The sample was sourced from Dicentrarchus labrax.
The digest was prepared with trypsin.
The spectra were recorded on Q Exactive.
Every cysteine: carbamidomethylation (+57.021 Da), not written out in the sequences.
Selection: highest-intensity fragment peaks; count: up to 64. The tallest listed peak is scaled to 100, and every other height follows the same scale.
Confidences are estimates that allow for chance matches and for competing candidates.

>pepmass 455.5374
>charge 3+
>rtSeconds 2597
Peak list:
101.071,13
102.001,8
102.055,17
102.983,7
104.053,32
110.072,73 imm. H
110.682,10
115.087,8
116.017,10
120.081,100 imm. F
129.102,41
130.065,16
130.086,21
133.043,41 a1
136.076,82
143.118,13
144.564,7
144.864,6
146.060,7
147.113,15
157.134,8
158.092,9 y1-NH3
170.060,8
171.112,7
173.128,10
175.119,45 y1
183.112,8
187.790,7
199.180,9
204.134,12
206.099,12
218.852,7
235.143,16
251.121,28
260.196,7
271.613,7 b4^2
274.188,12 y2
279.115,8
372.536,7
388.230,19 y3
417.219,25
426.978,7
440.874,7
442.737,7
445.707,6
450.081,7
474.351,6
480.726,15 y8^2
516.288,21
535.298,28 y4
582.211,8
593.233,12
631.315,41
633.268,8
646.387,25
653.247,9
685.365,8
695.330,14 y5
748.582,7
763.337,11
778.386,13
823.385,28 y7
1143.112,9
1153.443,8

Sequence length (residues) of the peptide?
Length: 11 residues.

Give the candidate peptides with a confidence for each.
CPFHGACFNVR
Assignment confidence: secure, 99%
Probable co-eluting peptide: MFDVGGQR (2+, m/z 455.22): 279.115 b2, 417.219 y4, 516.288 y5, 631.315 y6, 778.386 y7